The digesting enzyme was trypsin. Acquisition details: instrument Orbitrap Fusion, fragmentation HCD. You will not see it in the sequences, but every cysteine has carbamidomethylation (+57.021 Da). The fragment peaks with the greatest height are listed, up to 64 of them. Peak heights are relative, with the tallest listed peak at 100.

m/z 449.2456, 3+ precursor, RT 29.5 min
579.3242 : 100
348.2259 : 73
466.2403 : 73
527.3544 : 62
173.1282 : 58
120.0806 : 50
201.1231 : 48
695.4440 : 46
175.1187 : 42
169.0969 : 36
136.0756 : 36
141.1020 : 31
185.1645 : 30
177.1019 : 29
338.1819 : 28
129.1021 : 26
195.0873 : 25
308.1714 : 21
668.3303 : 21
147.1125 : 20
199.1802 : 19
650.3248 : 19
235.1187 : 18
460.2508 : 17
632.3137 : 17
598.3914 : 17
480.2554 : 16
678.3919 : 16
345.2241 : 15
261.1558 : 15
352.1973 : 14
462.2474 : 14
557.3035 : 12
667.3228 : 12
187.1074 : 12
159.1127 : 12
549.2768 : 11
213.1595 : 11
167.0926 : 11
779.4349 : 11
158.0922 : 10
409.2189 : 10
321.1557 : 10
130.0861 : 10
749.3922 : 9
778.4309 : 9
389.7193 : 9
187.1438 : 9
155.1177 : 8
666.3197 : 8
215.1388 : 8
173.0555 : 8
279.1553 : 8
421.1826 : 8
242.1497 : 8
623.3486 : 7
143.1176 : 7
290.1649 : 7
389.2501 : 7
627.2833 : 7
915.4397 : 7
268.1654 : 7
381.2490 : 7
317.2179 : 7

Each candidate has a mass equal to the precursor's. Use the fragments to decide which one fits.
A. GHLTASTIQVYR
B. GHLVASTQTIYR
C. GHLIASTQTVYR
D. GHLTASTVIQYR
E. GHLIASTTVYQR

The answer is GHLTASTVIQYR, option D. Matches among the b and y ions: 9 for A, 4 for B, 6 for C, 12 for D and 6 for E.

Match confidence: almost certain
Ion assignments:
136.0756: Y immonium
158.0922: y1-NH3
167.0926: a2
175.1187: y1
195.0873: b2
290.1649: y4 2+
308.1714: b3
321.1557: y2-NH3
338.1819: y2
352.1973: int. HLT
409.2189: b4
460.2508: y8-H2O 2+
462.2474: b5-H2O
466.2403: y3
480.2554: b5
549.2768: b6-H2O
579.3242: y4
650.3248: b7-H2O
668.3303: b7
678.3919: y5
749.3922: b8-H2O
779.4349: y6